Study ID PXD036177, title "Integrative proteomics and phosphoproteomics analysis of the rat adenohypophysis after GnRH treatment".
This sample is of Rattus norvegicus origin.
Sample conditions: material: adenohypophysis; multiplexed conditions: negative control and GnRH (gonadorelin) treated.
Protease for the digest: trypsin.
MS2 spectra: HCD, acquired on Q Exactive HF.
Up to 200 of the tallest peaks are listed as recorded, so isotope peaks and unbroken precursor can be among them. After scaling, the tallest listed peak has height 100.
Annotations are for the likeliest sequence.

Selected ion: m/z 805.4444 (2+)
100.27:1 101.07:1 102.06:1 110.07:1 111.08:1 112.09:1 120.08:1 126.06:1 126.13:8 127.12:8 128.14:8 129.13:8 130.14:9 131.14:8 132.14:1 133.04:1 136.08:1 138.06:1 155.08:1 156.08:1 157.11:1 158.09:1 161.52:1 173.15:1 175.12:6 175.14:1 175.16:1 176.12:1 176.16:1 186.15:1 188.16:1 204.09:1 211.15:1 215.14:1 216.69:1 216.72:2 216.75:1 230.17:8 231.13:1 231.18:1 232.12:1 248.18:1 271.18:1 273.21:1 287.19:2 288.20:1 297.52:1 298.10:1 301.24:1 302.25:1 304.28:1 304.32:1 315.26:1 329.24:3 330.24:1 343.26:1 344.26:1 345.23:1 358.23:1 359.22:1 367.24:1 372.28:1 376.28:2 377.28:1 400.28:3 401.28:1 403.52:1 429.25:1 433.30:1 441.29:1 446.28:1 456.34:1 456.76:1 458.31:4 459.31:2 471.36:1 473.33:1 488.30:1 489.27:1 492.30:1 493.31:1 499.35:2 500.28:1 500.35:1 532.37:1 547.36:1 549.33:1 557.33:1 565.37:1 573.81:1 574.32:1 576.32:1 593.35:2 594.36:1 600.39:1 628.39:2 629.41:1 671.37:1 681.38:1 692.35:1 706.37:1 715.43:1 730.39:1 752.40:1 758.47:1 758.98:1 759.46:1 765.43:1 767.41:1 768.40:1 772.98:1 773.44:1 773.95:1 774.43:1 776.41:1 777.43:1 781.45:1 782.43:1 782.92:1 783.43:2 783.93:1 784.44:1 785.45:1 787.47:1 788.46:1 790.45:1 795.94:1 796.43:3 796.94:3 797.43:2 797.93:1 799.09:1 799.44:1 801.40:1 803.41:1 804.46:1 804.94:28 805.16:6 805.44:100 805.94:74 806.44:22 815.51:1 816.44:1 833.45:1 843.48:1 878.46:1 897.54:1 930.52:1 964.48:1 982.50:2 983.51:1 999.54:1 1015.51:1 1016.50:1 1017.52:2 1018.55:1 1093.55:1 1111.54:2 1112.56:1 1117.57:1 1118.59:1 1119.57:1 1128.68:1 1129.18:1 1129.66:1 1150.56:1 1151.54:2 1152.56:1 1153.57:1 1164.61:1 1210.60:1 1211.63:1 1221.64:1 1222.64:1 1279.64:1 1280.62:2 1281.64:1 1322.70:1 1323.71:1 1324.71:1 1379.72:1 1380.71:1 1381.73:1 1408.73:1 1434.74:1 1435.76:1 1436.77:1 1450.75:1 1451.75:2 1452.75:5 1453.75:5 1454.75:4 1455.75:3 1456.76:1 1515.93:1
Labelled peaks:
m/z 175.12: y_1
m/z 288.20: y_2
m/z 446.28: y_4
m/z 593.35: y_5
m/z 767.41: y_7
m/z 982.50: y_9
m/z 1111.54: y_10
m/z 1210.60: y_11
m/z 287.19: b_1
m/z 400.28: b_2
m/z 499.35: b_3
m/z 628.39: b_4
m/z 715.43: b_5
m/z 843.48: b_6
m/z 930.52: b_7
m/z 1164.61: b_9
m/z 1221.64: b_10
m/z 1322.70: b_11
m/z 1435.76: b_12
m/z 157.11: y_1-H2O
m/z 158.09: y_1-NH3
m/z 271.18: y_2-NH3
m/z 429.25: y_4-NH3
m/z 576.32: y_5-NH3
m/z 964.48: y_9-H2O
m/z 1093.55: y_10-H2O
m/z 999.54: b_8-H2O
m/z 372.28: a_2
m/z 471.36: a_3
m/z 600.39: a_4
m/z 796.43: parent-H2O++
m/z 101.07: Q immonium
m/z 102.06: E immonium
m/z 112.09: R-NH3 immonium
m/z 120.08: F immonium
m/z 230.17: whole tag
m/z 126.13: tag reporter
m/z 127.12: tag reporter
m/z 128.14: tag reporter
m/z 129.13: tag reporter
m/z 130.14: tag reporter
m/z 131.14: tag reporter
m/z 132.14: tag reporter M+1
m/z 176.12: y_1 M+1
m/z 231.18: whole tag M+1
m/z 401.28: b_2 M+1
m/z 500.35: b_3 M+1
m/z 594.36: y_5 M+1
m/z 796.94: parent-H2O++ M+1
m/z 1222.64: b_10 M+1
m/z 1323.71: b_11 M+1
m/z 1324.71: b_11 M+2
m/z 1436.77: b_12 M+1
Candidate: (tmt)-GLVESQSSFGTLR
Match probability: 0.99
Formula: C67[13C]4H117N18[15N]O23
Theoretical neutral mass: 1608.8674 Da
Mass error: +4.2 ppm
Explained intensity: 24%
Protein match: Gasdermin E (Gsdme, F1MAG0)
Protein positions: 107-119
Species: Rattus norvegicus
Residues the ladder does not order: none